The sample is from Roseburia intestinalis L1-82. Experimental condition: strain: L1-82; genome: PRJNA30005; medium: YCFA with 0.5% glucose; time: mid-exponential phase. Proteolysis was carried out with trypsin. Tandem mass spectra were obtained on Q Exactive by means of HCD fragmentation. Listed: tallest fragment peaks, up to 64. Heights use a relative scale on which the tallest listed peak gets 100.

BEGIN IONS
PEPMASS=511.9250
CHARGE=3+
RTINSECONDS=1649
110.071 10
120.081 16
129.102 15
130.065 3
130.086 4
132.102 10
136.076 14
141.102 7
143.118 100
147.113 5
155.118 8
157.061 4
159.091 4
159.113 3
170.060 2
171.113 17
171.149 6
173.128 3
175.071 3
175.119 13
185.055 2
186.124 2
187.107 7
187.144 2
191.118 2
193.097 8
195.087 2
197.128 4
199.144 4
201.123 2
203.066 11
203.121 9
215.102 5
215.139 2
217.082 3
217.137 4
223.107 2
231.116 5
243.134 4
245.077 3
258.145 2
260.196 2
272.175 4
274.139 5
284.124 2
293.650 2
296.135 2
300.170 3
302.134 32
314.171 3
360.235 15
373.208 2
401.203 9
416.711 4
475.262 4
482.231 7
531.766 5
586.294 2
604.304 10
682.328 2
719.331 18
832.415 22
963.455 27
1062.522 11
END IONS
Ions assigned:
| m/z | ion |
|---|---|
| 175.119 | y1 +R |
| 360.235 | y3 +GK |
| 475.262 | y4 +D |
| 604.304 | y5 +E |
| 719.331 | y6 +D |
| 832.415 | y7 +L |
| 416.711 | y7++ |
| 963.455 | y8 +M |
| 482.231 | y8++ |
| 1062.522 | y9 +V |
| 531.766 | y9++ |
| 682.328 | y12++ +SDV |
| 171.113 | b2 +GI |
| 258.145 | b3 +S |
| 586.294 | y5-H2O |
| 293.650 | y5-H2O++ |
| 143.118 | a2 |
| 171.149 | internal-VV-CO |
| 173.128 | internal-IS-CO |
| 175.071 | internal-SD-CO |
| 185.055 | internal-SD-H2O |
| 186.124 | internal-GK |
| 187.107 | internal-DV-CO |
| 199.144 | internal-VV |
| 201.123 | internal-IS |
| 203.066 | internal-SD |
| 203.121 | internal-VM-CO |
| 215.102 | internal-DV |
| 217.082 | internal-DE-CO |
| 231.116 | internal-VM |
| 245.077 | internal-DE |
| 284.124 | internal-SDV-H2O |
| 302.134 | internal-SDV |
| 314.171 | internal-DVV |
| 401.203 | internal-SDVV |
Peptide matches:
  GISDVVMLDEDGKR (confidence 0.99)
Modifications: none
Chemical formula: C63H108N18O24S
Calculated mass: 1532.7505 Da
Matched intensity: 71%
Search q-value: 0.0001
Protein match: Acetolactate synthase small subunit (ilvN, C7GFH2)
Species: Roseburia intestinalis
Observed mass: 1532.753 Da